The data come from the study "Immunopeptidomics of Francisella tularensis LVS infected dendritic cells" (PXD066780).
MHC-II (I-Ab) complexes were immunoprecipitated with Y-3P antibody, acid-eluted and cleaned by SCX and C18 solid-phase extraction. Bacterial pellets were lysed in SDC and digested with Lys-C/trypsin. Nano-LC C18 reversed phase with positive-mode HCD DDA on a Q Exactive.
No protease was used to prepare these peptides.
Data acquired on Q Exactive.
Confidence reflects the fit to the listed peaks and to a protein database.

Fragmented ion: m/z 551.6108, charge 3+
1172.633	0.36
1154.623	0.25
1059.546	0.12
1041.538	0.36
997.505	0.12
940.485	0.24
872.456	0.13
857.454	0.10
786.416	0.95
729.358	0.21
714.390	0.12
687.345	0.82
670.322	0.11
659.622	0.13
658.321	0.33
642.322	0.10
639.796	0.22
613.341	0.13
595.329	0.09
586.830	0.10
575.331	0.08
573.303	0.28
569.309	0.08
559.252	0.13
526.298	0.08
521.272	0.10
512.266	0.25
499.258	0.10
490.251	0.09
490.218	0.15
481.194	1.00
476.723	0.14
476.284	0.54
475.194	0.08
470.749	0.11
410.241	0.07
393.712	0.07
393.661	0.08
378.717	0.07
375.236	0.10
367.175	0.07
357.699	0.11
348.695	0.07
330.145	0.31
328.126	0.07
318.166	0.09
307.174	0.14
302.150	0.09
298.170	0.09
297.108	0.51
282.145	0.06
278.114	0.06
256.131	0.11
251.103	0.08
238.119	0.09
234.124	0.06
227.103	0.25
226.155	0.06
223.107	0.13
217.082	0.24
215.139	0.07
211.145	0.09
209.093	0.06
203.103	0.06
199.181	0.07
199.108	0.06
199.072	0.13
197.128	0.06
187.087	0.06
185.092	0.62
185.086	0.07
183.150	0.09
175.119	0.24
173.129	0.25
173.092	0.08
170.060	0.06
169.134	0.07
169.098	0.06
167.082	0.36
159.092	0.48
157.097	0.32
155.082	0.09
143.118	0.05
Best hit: KPPSYNVATTLPSYD
How sure: 99%
Calculated mass: 1651.8094 Da; Intensity explained: 41%; Backbone bonds with an ion: 9 of 14; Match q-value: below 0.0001; Protein: NEDD4 family-interacting protein 1 (Ndfip1, Q8R0W6); Residues: 63-77; Taxon: Mus musculus; Neutral mass: 1651.811 Da; Residues the ladder does not order: K1-P2, P3-S4, P12-S13, Y14-D15
Fragment ions: b2 at 226.155 | PPS internal at 282.145 | y2 at 297.108 | b7²⁺ at 393.712 | b4 at 410.241 | b9-H2O²⁺ at 470.749 | y4 at 481.194 | b10-H2O²⁺ at 521.272 | PPSYN internal at 559.252 | b5 at 573.303 | PPSYNV internal at 658.321 | b6-NH3 at 670.322 | b6 at 687.345 | b7 at 786.416 | b8 at 857.454 | b9-H2O at 940.485 | b10-H2O at 1041.538 | b10 at 1059.546 | b11-H2O at 1154.623 | b11 at 1172.633